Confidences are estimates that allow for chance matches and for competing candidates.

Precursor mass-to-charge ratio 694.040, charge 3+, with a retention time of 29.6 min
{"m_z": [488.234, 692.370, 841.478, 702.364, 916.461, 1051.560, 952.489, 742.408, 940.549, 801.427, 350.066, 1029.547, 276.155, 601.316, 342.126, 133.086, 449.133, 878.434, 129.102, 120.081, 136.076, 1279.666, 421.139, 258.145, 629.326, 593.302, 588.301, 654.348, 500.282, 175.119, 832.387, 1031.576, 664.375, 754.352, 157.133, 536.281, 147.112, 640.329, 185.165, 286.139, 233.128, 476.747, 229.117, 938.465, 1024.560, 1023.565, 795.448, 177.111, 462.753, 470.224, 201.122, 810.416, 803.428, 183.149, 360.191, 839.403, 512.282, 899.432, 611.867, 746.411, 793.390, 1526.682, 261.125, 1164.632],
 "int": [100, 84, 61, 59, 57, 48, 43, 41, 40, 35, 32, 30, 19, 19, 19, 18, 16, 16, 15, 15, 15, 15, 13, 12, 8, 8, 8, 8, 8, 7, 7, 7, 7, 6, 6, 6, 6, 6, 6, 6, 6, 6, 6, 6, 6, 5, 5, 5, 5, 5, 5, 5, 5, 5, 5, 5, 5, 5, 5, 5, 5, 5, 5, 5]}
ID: GIDIHGVPYVIN[+0.9840]VTLPDEK (prob. 0.99)
PTMs: deamidation on N12
Chemical formula: C95H150N22O30
Monoisotopic mass: 2079.0888 Da
Bonds covered: 13 of 18
Protein match: ATP-dependent RNA helicase DDX1 (DDX1, Q92499)
Position in protein: 578-596
Observed mass: 2079.098 Da
Order not shown by the fragments: G1-D3, I4-H5, P8-Y9, P16-D17
Annotated peaks: 488.234 (y4) | 692.370 (b7) | 702.364 (y6) | 916.461 (y8) | 1051.560 (b10) | 952.489 (b9) | 801.427 (y7) | 1029.547 (y9) | 276.155 (y2) | 601.316 (y5) | 342.126 (internal PDE) | 129.102 (y1-18) | 136.076 (imm Y) | 1279.666 (b12) | 258.145 (a3) | 593.302 (b6) | 588.301 (internal PYVIN[+0.9840]) | 664.375 (a7) | 536.281 (b5) | 147.112 (y1) | 640.329 (b12^2) | 286.139 (b3) | 233.128 (internal PY-28) | 476.747 (b9^2) | 229.117 (internal ID) | 1024.560 (a10 iso1) | 1023.565 (a10) | 470.224 (y4-18) | 201.122 (internal VT) | 360.191 (internal VPY) | 899.432 (y8-17) | 261.125 (internal PY) | 1164.632 (b11)

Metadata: The sample analysed here came from Homo sapiens. Recorded for this sample: run type: fraction series; strain: HEK293; material: cells; fraction: 10. Digested with trypsin. Frag. method: HCD.